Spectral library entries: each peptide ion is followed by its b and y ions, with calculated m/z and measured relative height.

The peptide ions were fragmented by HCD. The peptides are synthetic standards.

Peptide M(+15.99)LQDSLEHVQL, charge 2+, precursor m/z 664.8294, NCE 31
260.160  40% y2; 261.127  69% b2; 389.185  65% b3; 496.288  67% y4; 738.414  40% y6; 940.473  100% y8; 1068.532  97% y9

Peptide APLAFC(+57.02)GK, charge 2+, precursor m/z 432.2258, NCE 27
147.113  17% y1; 169.097  27% b2; 204.134  4% y2; 282.181  9% b3; 364.165  11% y3; 396.707  100% y7++; 511.233  21% y4; 582.270  56% y5;
695.354  55% y6; 792.407  9% y7

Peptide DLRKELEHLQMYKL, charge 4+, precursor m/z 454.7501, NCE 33
132.102  59% y1; 193.113  1% b3++; 229.118  8% b2; 257.161  2% b4++; 260.197  32% y2; 321.682  11% b5++; 341.186  9% b8+++; 341.683  1% y5++;
378.224  3% b6++; 378.880  3% b9+++; 385.219  9% b3; 392.214  1% y9+++; 398.225  5% y6++; 421.567  19% b10+++; 423.260  13% y3; 442.745  6% b7++;
466.755  4% y7++; 511.275  100% b8++; 513.314  8% b4; 529.961  19% y12+++; 531.276  4% y8++; 554.301  20% y4; 562.299  5% b13+++; 567.817  40% b9++;
587.818  4% y9++; 631.846  48% b10++; 642.357  3% b5; 652.339  2% y10++; 682.359  11% y5; 697.366  24% b11++; 755.441  2% b6; 778.898  6% b12++;
795.443  2% y6; 884.484  5% b7; 932.502  1% y7; 1021.543  1% b8

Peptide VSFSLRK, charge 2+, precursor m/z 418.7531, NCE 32
147.113  8% y1; 187.108  27% b2; 252.169  3% y4++; 303.214  2% y2; 325.703  32% y5++; 369.219  50% y6++; 416.298  10% y3; 503.330  60% y4;
650.398  80% y5; 690.393  2% b6; 737.430  100% y6

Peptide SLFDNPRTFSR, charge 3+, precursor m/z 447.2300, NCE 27
175.119  2% y1; 201.123  6% b2; 262.151  1% y2; 382.214  2% y6++; 439.236  12% y7++; 496.749  13% y8++; 510.267  1% y4; 570.283  100% y9++;
626.825  3% y10++

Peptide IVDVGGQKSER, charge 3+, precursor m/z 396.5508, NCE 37
175.119  29% y1; 213.160  5% b2; 260.148  1% y4++; 304.162  5% y2; 324.177  2% y5++; 328.187  2% b3; 352.688  9% y6++; 381.199  44% y7++;
391.194  35% y3; 430.733  15% y8++; 488.246  7% y9++; 519.289  32% y4; 537.781  1% y10++; 647.347  8% y5; 704.369  19% y6; 761.390  100% y7;
860.458  13% y8; 975.485  9% y9